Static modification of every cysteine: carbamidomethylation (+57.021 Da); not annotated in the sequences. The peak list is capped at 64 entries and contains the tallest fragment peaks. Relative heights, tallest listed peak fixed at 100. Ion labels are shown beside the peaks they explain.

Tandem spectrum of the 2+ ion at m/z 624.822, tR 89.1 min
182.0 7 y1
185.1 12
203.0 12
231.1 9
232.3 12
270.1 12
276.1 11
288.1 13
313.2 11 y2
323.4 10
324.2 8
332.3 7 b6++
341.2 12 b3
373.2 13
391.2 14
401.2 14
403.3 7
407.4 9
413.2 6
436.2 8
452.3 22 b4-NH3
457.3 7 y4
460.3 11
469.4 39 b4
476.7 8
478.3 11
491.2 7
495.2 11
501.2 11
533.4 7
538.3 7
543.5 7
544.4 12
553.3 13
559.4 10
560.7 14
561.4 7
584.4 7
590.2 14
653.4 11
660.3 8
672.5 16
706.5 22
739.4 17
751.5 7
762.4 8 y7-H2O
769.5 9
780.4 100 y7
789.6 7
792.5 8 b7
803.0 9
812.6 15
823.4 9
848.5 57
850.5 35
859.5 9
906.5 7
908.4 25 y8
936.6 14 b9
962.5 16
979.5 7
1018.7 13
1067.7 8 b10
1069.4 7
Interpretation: KLVQPPEGSMY
Conf.: very high
Modifications: none; Calculated monoisotopic mass: 1247.6220 Da; Intensity explained: 31%; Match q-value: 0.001; Source protein: Ubiquitin-conjugating enzyme family protein (CGC20_16875, A0A3S5H6Q3); Organism: Leishmania donovani; Observed mass: 1247.629 Da; Order not fixed by the main ion series: K1-V3, G8-S9

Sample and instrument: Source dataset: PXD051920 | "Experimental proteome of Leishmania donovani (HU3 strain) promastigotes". The sample material stems from Leishmania donovani. Recorded for this sample: strain: HU3; material: promastigote cells; time: mid-logarithmic growth phase; medium: RPMI with 10% fetal bovine serum and hemin. enzyme=trypsin. Measurements were performed with LTQ Orbitrap Velos as the instrument. Expect fragment mass errors of up to 0.5 m/z.